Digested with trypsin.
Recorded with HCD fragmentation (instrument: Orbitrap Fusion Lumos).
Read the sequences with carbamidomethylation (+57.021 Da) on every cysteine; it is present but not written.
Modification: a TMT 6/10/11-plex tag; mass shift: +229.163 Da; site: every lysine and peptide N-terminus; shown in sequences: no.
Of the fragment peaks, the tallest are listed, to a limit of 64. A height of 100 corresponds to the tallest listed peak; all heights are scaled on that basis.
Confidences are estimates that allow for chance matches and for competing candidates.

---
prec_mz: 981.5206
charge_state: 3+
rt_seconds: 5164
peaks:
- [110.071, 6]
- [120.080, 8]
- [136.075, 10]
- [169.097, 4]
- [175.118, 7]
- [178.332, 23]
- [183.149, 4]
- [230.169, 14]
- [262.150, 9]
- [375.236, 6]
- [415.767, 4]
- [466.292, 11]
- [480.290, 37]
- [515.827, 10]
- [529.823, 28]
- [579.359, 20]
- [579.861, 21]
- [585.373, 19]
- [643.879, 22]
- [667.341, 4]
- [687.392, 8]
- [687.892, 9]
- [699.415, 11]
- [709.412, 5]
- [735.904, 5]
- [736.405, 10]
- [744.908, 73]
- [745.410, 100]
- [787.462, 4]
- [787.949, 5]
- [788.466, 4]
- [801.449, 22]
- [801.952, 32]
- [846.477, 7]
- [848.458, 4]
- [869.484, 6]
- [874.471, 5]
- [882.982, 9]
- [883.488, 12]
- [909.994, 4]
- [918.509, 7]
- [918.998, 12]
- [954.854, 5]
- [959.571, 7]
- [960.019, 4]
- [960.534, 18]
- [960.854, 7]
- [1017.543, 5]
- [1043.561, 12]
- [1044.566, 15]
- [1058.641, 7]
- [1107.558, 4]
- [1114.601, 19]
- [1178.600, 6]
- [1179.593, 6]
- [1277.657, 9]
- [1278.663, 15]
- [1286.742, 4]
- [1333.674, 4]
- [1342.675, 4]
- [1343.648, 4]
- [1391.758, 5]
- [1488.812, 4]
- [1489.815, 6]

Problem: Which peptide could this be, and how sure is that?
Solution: KGWEVVESDLYAM[+15.9949]NFNPIISR
Confidence: secure, 99%

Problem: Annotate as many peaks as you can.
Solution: y1 = 175.118, y2 = 262.150, y3 = 375.236, y5 = 585.373, y6 = 699.415, y7 = 846.477, y8 = 960.534, y9 = 1107.558, y10 = 1178.600, b3 2+ = 415.767, b4 = 959.571, b4 2+ = 480.290, b5 = 1058.641, b5 2+ = 529.823, b6 2+ = 579.359, b7 = 1286.742, b7 2+ = 643.879, b8 2+ = 687.392, b9 = 1488.812, b9 2+ = 744.908, b10 2+ = 801.449, b11 2+ = 882.982, b12 2+ = 918.509, b16 2+ = 1179.593, y9-CH4SO = 1043.561, y10-CH4SO = 1114.601, y11-CH4SO = 1277.657, b9-H2O 2+ = 735.904, b9-NH3 2+ = 736.405, b11-NH3 2+ = 874.471, b12-NH3 2+ = 909.994, imm(F) = 120.080, imm(Y) = 136.075, intact tag = 230.169, b6 2+ isotope = 579.861, b8 2+ isotope = 687.892, b9 2+ isotope = 745.410, b10 2+ isotope = 801.952, b11 2+ isotope = 883.488, y9-CH4SO isotope = 1044.566, b9 isotope = 1489.815

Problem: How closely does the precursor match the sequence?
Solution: The calculated m/z is 981.5211, so the error is -0.5 ppm.

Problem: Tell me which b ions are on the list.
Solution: b3, b4, b5, b6, b7, b8, b9, b10, b11, b12 and b16.